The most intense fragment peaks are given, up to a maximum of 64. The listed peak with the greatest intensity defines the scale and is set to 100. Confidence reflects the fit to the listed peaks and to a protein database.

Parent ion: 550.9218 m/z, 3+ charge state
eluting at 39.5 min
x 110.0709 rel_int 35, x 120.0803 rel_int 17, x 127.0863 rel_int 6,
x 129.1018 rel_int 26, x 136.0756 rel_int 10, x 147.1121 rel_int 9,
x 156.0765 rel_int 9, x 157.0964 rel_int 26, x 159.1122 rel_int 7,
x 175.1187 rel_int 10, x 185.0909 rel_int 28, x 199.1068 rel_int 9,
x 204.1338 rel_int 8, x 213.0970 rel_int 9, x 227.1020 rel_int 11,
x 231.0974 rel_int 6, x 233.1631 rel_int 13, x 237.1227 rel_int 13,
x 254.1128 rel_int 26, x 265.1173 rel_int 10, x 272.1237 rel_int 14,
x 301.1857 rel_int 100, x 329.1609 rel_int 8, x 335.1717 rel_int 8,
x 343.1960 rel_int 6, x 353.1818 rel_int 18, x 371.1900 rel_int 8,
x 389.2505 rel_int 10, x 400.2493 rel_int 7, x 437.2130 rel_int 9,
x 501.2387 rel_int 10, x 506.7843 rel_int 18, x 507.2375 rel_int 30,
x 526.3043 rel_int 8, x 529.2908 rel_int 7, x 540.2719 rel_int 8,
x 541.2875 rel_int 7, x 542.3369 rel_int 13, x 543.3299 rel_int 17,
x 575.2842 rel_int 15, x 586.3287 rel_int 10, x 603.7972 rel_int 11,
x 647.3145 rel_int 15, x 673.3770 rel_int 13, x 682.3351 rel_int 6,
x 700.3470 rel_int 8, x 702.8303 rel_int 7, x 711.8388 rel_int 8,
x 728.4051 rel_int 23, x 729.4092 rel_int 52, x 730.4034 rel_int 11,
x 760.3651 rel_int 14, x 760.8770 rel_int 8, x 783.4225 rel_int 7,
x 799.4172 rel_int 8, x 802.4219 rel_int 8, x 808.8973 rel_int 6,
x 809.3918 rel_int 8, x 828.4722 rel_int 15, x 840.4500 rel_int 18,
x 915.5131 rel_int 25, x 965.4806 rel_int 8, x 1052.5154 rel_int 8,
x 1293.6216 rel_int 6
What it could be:
1. MPESGPSYEFHLTR [99%]
Mods: none; Molecular formula: C73H107N19O23S; Calculated monoisotopic mass: 1649.7508 Da; Error: -4.4 ppm; Intensity explained: 22%; Cleavages seen: 12 of 13; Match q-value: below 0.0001; Taxon: Homo sapiens; Neutral mass: 1649.744 Da; Peptide ends: one end was not made by the enzyme; Residues the ladder does not order: L12-T13
Peak identities: {"110.0709": "Imm-H", "120.0803": "Imm-F", "136.0756": "Imm-Y", "175.1187": "y(1)", "389.2505": "y(3)", "526.3043": "y(4)", "575.2842": "y(9)^2", "603.7972": "y(10)^2", "647.3145": "y(11)^2", "673.3770": "y(5)", "702.8303": "y(12)-H2O^2", "711.8388": "y(12)^2", "760.3651": "y(13)^2", "802.4219": "y(6)", "965.4806": "y(7)", "1052.5154": "y(8)", "1293.6216": "y(11)"}

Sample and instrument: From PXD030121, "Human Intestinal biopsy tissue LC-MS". The specimen is from Homo sapiens. Protein cleavage by trypsin. Data were collected with HCD fragmentation on Orbitrap Exploris 480.